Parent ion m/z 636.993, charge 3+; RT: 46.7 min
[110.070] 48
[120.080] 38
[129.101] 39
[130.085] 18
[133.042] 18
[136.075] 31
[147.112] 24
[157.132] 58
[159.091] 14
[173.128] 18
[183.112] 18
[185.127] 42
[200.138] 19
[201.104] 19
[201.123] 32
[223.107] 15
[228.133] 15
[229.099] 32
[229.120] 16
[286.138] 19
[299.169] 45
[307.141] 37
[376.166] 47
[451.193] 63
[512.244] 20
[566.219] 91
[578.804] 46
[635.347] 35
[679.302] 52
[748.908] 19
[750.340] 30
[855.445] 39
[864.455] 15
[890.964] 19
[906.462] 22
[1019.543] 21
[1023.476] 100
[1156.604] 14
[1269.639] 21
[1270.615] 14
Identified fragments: y8 at 1023.476, y8^2 at 512.244, b2 at 185.127, b3 at 299.169, a2 at 157.132, internal PMF at 376.166, imm(H) at 110.070, imm(F) at 120.080
Putative peptide: ALNLPMFVPDELHQER (0.90)
Formula: C85H133N23O25S
Calculated monoisotopic mass: 1907.9564 Da
Share of listed intensity explained: 31%
Bond coverage: 3 of 15
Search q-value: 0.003
Another precursor seems to contribute: LDGLAEHGIIHLINSGSAALDGSC(+57.02)K/4 at m/z 637.83, with y1 at 147.112, b3 at 286.138, y2 at 307.141, y4 at 451.193, y5 at 566.219, y6 at 679.302, y7 at 750.340, b9 at 906.462, b10 at 1019.543, b11 at 1156.604

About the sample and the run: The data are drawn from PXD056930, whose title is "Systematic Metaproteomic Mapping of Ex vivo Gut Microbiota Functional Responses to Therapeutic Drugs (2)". Sample conditions: organism: human gut metagenome; material: feces (ex vivo cultured gut microbiota). The digest was prepared with trypsin. Peptides were fragmented with HCD and the spectra were recorded on Orbitrap Exploris 480.